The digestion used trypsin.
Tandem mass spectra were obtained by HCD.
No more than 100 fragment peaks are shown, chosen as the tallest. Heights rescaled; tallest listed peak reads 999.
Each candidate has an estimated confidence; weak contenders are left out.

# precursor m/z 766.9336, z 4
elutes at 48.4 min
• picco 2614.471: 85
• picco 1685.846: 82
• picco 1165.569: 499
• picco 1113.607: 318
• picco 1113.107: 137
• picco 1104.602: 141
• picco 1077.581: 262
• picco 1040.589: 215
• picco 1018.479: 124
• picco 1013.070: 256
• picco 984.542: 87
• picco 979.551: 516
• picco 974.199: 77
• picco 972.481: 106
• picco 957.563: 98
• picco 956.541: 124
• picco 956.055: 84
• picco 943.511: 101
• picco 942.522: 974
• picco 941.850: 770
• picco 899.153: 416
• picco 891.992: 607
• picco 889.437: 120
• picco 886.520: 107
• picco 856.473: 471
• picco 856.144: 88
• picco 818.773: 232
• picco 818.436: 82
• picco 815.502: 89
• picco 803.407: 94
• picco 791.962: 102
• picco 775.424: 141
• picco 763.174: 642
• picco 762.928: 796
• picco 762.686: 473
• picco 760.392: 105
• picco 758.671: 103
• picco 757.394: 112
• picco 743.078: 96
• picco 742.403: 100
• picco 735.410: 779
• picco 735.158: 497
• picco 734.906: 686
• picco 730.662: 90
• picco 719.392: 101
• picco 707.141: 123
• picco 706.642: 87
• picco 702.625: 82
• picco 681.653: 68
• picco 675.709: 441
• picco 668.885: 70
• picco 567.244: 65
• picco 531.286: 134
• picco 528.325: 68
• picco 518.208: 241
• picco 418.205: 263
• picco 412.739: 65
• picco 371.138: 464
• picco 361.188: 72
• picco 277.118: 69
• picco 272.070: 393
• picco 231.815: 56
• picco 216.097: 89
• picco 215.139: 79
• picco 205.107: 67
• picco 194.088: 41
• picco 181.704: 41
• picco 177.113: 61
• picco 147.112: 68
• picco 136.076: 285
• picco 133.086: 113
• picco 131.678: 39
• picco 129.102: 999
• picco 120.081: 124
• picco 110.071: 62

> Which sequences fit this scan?
1. KLKELEVAEGGKAELERLQAEAQQLRK, probability 99%

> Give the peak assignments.
129.102: y1-H2O, 147.112: y1, 668.885: b13-NH3^2, 675.709: y18^3, 734.906: y26^4, 735.158: y26^4 isotope, 735.410: y12^2, 742.403: y20^3, 762.686: p-NH3^4, 775.424: y21^3, 791.962: y13^2, 818.436: y22^3, 818.773: y22^3 isotope, 856.144: y23^3, 856.473: y14^2, 891.992: y15^2, 899.153: y24^3, 941.850: y25^3, 956.055: y16^2, 979.551: y26^3, 984.542: y17^2, 1013.070: y18^2, 1040.589: b9, 1077.581: y19^2, 1104.602: y20-NH3^2, 1113.107: y20^2, 1113.607: y20^2 isotope